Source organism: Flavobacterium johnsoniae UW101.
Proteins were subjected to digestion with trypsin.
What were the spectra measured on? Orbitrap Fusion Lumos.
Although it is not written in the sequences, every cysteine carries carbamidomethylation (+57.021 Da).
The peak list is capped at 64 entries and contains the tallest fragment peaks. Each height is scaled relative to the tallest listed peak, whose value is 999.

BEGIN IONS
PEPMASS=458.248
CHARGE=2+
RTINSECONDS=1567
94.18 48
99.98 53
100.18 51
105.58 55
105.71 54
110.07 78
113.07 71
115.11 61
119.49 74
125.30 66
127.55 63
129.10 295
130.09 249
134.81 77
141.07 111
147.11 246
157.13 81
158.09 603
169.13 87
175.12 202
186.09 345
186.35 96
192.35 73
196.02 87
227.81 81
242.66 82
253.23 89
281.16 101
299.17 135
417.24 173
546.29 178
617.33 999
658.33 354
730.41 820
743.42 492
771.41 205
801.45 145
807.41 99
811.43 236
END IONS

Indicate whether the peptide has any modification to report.
Nope.

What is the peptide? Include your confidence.
  NALAEIER: 0.99

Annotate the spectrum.
617.33 y5; 730.41 y6; 158.09 a2; 186.09 b2; 175.12 y1; 546.29 y4; 417.24 y3; 801.45 y7; 299.17 b3; 281.16 b3-H2O

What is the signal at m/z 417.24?
The peak at m/z 417.24 is the ion y3, which here means the last 3 residues (IER), charge 1+.

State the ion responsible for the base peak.
Assignment for m/z 617.33: y5, i.e. the last 5 residues (AEIER), charge 1+.

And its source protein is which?
Chloramphenicol acetyltransferase (Fjoh_0863, A5FLL8), residues 112 to 119.

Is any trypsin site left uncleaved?
Zero missed sites.